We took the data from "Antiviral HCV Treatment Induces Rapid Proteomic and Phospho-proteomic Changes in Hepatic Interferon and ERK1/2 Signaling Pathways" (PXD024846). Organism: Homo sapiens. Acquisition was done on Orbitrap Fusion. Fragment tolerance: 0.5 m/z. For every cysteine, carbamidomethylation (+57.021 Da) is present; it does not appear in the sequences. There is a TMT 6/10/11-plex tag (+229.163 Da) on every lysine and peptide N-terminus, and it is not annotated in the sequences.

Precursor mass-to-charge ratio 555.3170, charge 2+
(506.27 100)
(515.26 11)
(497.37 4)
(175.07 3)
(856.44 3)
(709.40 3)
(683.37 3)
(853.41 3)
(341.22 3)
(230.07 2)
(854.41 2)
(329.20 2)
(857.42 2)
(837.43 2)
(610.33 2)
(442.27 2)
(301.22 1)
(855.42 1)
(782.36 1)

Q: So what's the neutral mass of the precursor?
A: Evaluating 2 × (m/z − 1.00728) gives 1108.619 Da.

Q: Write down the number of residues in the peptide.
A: 7 amino acid residues.

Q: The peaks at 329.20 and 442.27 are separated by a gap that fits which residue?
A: The observed gap, 113.07, agrees with the residue mass of leucine or isoleucine (L/I), 113.08.

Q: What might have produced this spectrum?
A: VIVS(+79.97)VQR 0.99

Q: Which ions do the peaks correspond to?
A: y1 = 175.07 | b1 = 329.20 | b2 = 442.27 | y6-H3PO4 = 683.37 | b4-H3PO4 = 610.33 | b5-H3PO4 = 709.40 | b6-H3PO4 = 837.43 | a1 = 301.22 | prec-H3PO4++ = 506.27

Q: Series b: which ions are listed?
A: b1 and b2.